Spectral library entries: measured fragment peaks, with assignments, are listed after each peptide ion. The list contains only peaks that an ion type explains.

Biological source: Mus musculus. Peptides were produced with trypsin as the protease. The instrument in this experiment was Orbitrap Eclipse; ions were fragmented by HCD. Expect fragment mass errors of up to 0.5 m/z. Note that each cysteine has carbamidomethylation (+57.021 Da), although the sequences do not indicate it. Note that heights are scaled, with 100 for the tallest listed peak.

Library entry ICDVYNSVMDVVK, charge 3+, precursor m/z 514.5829
<pre>
229.16 (22) <y2-NH3>,
246.25 (19) <y2>,
346.10 (26) <y6(2+)>,
383.14 (47) <b6(2+)>,
389.21 (25) <b3 or y7(2+)>,
460.19 (37) <y4>,
488.30 (44) <b4>,
591.36 (100) <y5>,
592.54 (20) <y5 isotope>,
651.19 (23) <b5>,
690.45 (21) <y6>,
765.31 (15) <b6>,
777.42 (24) <y7>,
891.45 (15) <y8>
</pre>
Confidence: 0.99

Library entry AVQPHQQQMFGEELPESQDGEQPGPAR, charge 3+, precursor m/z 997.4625
<pre>
400.27 (10) <y4>,
459.44 (19) <b8(2+)>,
497.37 (100) <y5>,
498.41 (18) <y5 isotope>,
684.20 (79) <y13(2+)>,
691.17 (38) <b12(2+)>,
740.88 (33) <y14(2+)>,
754.36 (13) <y7>,
811.40 (44) <y8>,
917.44 (32) <b8>,
926.44 (27) <y9>,
927.49 (14) <y9 isotope>,
1048.61 (44) <b9>,
1049.76 (10) <b9 isotope>,
1054.44 (21) <y10>
</pre>
Confidence: 0.99